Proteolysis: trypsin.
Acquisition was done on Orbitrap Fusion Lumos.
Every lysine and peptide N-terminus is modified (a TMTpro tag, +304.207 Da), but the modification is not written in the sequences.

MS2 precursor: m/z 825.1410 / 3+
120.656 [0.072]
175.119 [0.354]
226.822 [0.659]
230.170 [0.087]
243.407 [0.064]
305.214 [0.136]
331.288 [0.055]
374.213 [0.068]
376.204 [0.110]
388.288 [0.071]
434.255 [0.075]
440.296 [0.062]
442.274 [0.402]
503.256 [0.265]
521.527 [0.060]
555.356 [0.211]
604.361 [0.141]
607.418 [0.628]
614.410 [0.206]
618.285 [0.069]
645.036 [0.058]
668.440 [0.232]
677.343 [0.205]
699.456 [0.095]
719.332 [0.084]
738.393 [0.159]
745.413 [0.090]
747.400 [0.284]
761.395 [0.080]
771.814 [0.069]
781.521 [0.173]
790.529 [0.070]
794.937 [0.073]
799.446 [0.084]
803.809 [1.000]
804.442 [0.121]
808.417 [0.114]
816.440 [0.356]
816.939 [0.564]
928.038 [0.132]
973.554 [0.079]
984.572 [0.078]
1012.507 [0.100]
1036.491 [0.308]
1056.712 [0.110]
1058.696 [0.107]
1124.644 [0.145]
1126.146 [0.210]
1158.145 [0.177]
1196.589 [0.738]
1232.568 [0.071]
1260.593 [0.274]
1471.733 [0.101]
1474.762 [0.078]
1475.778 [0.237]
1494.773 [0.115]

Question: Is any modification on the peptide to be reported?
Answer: Yes. The peptide carries the following: oxidation on M10.

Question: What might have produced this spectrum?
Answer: HILLKPSPIM[+15.9949]TDEQAR [99%]

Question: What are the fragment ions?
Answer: y(1) = 175.119, intact tag = 305.214, y(3) = 374.213, b(1) = 442.274, y(4) = 503.256, b(2) = 555.356, b(5)^2+ = 607.418, y(5) = 618.285, b(3) = 668.440, b(7)^2+ = 699.456, y(6) = 719.332, b(4) = 781.521, precursor-CH4SO^3+ = 803.809, y(9)-CH4SO = 1012.507, y(11)-CH4SO = 1196.589, y(11) = 1260.593
Probable co-eluting peptide: ENEPFDVALRR (2+), giving y(5) = 614.410, b(3) = 677.343, y(8) = 973.554, b(6) = 1036.491, b(10) = 1475.778